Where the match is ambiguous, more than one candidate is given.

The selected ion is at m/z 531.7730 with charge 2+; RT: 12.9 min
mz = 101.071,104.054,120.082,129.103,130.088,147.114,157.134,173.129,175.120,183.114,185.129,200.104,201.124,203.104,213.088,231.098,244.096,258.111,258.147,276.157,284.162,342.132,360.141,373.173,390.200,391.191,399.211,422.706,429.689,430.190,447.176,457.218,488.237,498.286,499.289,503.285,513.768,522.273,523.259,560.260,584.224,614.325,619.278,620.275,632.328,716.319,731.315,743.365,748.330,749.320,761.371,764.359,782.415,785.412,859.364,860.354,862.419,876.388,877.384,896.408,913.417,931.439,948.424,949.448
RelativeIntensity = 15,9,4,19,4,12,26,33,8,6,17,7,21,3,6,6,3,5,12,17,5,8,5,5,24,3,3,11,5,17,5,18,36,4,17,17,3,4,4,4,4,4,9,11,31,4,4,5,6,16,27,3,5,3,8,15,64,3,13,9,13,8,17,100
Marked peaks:
m/z 147.114: y1
m/z 276.157: y2
m/z 390.200: y3
m/z 503.285: y4
m/z 632.328: y5
m/z 761.371: y6
m/z 862.419: y7
m/z 949.448: y8
m/z 201.124: b2
m/z 560.260: b5
m/z 129.103: y1-H2O
m/z 130.088: y1-NH3
m/z 258.147: y2-H2O
m/z 373.173: y3-NH3
m/z 743.365: y6-H2O
m/z 422.706: y7-H2O++
m/z 931.439: y8-H2O
m/z 183.114: b2-H2O
m/z 284.162: b3-H2O
m/z 173.129: a2
m/z 523.259: precursor-NH3++
m/z 203.104: internal TE-CO
m/z 213.088: internal TE-H2O
m/z 231.098: internal TE
m/z 244.096: internal NE
m/z 342.132: internal TEE-H2O
m/z 360.141: internal TEE
m/z 447.176: internal STEE
Suggested sequence: ISTEEINEK - 0.99
Formula: C44H75N11O19; Mass error: +6.9 ppm; Intensity explained: 57%; Cleavages seen: 8 of 8; Neutral mass: 1061.531 Da; Specificity: one end was not made by the enzyme; Residues the ladder does not order: none

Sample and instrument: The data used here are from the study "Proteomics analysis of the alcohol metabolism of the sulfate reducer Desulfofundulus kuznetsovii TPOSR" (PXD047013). This one is from Desulfofundulus sp. TPOSR. Conditions of this sample: strain: TPOSR (DSM 110707); genome: GCF_011393055.1; material: cells; treatment: lactate (20 mM) as electron donor; time: mid-exponential phase. Proteolysis was carried out with trypsin. Spectra from Orbitrap Exploris 480, fragmentation method HCD.